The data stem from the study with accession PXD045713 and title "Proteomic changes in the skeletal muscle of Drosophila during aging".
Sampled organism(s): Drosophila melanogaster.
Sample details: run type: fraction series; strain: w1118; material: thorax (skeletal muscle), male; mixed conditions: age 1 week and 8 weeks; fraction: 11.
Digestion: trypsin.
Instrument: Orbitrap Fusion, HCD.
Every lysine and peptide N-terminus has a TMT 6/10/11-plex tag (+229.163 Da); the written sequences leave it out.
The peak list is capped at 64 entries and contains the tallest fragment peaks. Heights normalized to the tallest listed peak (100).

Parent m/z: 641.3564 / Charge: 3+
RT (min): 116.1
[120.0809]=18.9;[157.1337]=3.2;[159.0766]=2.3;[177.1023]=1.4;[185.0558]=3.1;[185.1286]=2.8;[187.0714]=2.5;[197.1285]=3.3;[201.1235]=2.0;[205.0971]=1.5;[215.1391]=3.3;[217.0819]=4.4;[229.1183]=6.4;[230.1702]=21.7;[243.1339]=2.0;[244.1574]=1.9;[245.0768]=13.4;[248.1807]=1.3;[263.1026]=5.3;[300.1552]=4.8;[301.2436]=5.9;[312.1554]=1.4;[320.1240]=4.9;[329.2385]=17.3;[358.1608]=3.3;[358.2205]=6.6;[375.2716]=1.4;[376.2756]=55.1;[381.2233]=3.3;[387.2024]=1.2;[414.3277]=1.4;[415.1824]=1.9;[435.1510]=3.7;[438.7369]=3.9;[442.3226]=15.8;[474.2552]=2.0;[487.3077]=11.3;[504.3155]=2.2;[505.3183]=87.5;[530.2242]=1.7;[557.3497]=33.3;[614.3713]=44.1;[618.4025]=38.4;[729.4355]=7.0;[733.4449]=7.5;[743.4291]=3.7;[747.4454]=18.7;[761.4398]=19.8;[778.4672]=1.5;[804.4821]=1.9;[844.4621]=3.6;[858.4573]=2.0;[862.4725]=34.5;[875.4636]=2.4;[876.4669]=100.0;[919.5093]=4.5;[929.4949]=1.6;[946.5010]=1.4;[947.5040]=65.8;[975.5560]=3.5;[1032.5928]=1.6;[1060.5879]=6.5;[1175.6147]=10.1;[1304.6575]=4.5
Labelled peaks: 120.0809 = imm(F), 157.1337 = internal AL-CO, 159.0766 = internal DA-CO, 177.1023 = internal GF-CO, 185.1286 = internal AL, 187.0714 = internal DA, 201.1235 = internal ID-CO, 205.0971 = internal GF, 215.1391 = internal EL-CO, 217.0819 = internal DE-CO, 229.1183 = internal ID, 230.1702 = tag ion, 243.1339 = internal EL, 244.1574 = y2-H2O++, 245.0768 = internal DE, 263.1026 = internal FD, 300.1552 = internal DAL, 301.2436 = a1, 320.1240 = internal DGF, 329.2385 = b1, 358.1608 = internal LDE, 376.2756 = y1, 414.3277 = a2, 415.1824 = internal DALD, 435.1510 = internal DGFD, 442.3226 = b2, 487.3077 = y2-H2O, 505.3183 = y2, 557.3497 = b3, 614.3713 = b4, 618.4025 = y3, 729.4355 = y4-H2O, 733.4449 = a5, 743.4291 = b5-H2O, 747.4454 = y4, 761.4398 = b5, 844.4621 = y5-H2O, 858.4573 = b6-H2O, 862.4725 = y5, 876.4669 = b6, 919.5093 = a7, 929.4949 = b7-H2O, 947.5040 = b7, 975.5560 = y6, 1032.5928 = a8, 1060.5879 = b8, 1175.6147 = b9, 1304.6575 = b10
Best match: VIDGFDALDELEK
Match probability: 99%
Elemental formula: C81[13C]8H142N16[15N]2O28
Explained intensity: 95%
Neutral mass: 1921.047 Da
Residues whose order the peaks leave open: none